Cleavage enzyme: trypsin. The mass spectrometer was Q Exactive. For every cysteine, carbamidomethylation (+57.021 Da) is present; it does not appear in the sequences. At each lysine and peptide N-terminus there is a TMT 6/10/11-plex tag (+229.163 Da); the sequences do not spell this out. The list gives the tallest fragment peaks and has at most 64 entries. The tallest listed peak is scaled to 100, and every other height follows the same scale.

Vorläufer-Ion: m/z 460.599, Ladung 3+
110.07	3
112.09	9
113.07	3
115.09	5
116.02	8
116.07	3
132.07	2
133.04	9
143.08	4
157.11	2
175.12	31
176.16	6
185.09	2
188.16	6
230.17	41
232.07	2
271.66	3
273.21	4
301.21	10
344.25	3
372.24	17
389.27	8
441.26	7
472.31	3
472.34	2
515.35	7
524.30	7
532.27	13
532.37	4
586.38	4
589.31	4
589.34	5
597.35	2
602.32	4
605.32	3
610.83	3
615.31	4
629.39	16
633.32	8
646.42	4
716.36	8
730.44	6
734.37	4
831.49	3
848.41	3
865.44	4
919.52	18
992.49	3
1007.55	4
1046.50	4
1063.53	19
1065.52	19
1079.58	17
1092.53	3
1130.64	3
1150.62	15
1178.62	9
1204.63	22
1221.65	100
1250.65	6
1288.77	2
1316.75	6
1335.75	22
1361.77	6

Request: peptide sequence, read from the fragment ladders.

The precursor's neutral mass is 1378.775 Da, given m/z 460.599 and charge 3+.

The y series goes from the C-terminus, and its starting value is water plus a proton (19.018):
y1 175.12: +156.10 = R
y2 532.37: +357.25 = K(+229.16)
y3 646.42: +114.05 = N
y 1079.58: +433.16 = unidentified residues
What remains between the final y ion and the whole peptide (MH+)? 300.20 = A with the terminal +229.16

b series read N-terminus first; origin at a proton (1.007):
b1 301.21: +300.20 = A with the terminal +229.16
b2 372.24: +71.03 = A
b3 532.27: +160.03 = C(+57.02)
b4 633.32: +101.05 = T
b5 734.37: +101.05 = T
b6 848.41: +114.04 = N
End of the b ladder to MH+ - H2O: 513.36 = possibly K(+229.16) + R

The peptide assignment is AACTTNKR, for which the calculated mass is 1378.776 Da.

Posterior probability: 99%
Annotation:
  112.09 imm. R-NH3
  133.04 imm. C(cam)
  157.11 y(1)-H2O
  175.12 y(1)
  230.17 cleaved tag
  273.21 a(1)
  301.21 b(1)
  344.25 a(2)
  372.24 b(2)
  515.35 y(2)-NH3
  532.27 b(3)
  532.37 y(2)
  605.32 a(4)
  615.31 b(4)-H2O
  629.39 y(3)-NH3
  633.32 b(4)
  646.42 y(3)
  716.36 b(5)-H2O
  730.44 y(4)-NH3
  734.37 b(5)
  831.49 y(5)-NH3
  848.41 b(6)
  1079.58 y(7)